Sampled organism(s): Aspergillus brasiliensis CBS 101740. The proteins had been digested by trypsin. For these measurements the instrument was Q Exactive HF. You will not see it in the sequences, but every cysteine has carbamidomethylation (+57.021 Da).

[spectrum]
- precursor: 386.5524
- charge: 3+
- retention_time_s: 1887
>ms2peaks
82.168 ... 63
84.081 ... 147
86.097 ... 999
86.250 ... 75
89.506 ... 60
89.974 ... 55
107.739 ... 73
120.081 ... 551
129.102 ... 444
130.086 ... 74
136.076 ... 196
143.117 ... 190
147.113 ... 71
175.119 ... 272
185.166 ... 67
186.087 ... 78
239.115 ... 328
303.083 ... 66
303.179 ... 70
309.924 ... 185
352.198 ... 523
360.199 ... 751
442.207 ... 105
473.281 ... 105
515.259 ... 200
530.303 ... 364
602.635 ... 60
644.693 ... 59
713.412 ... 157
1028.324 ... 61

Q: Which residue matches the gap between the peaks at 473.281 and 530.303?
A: Gap: 57.022 | Match: glycine (G) | Residue mass: 57.021

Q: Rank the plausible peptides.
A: THLYIGIGQR (confidence 99%)

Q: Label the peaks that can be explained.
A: 175.12 [y1]; 303.18 [y2]; 360.20 [y3]; 473.28 [y4]; 530.30 [y5]; 239.12 [b2]; 352.20 [b3]; 515.26 [b4]; 186.09 [internal GQ]; 86.10 [immonium L/I]; 136.08 [immonium Y]

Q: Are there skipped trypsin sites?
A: There are none.

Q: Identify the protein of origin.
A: Multicopper oxidase (ASPBRDRAFT_197903, A0A1L9UEW8), residues 379 to 388.

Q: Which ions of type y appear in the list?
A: y1, y2, y3, y4 and y5.

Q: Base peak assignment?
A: The ion observed at m/z 86.097 is immonium L/I. It represents the immonium ion of leucine or isoleucine.